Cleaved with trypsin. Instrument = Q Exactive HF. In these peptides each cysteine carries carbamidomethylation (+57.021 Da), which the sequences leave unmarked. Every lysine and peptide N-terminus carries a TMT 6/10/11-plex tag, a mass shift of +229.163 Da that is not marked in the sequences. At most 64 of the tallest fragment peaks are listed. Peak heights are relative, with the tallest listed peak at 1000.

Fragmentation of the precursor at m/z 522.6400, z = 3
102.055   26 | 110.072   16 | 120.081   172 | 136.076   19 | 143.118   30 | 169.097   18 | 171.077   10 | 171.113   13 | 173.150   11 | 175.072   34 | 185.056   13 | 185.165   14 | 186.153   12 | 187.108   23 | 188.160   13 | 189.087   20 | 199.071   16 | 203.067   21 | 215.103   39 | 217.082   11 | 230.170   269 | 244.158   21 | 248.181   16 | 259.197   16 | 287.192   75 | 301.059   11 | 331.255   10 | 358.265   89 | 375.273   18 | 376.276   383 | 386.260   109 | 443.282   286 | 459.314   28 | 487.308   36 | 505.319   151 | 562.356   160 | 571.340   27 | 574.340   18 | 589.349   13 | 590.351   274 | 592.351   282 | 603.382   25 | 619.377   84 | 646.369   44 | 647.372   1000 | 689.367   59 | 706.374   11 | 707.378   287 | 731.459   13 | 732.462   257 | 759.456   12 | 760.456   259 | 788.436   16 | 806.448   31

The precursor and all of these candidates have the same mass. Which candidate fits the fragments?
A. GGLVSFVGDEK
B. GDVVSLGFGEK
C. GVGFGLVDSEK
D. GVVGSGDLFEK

(C)

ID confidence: near certain, 99%
Peaks accounted for: 102.06 -> imm. E; 120.08 -> imm. F; 143.12 -> int. GL-CO; 171.11 -> int. GL; 175.07 -> int. DS-CO; 185.06 -> int. DS-H2O; 187.11 -> int. VD-CO; 189.09 -> int. SE-CO; 199.07 -> int. SE-H2O; 203.07 -> int. DS; 215.10 -> int. VD; 217.08 -> int. SE; 230.17 -> whole tag; 244.16 -> y2-H2O 2+; 259.20 -> a1; 287.19 -> b1; 358.27 -> a2; 376.28 -> y1; 386.26 -> b2; 443.28 -> b3; 487.31 -> y2-H2O; 505.32 -> y2; 562.36 -> a4; 574.34 -> y3-H2O; 590.35 -> b4; 592.35 -> y3; 619.38 -> a5; 647.37 -> b5; 689.37 -> y4-H2O; 707.38 -> y4; 732.46 -> a6; 760.46 -> b6; 788.44 -> y5-H2O; 806.45 -> y5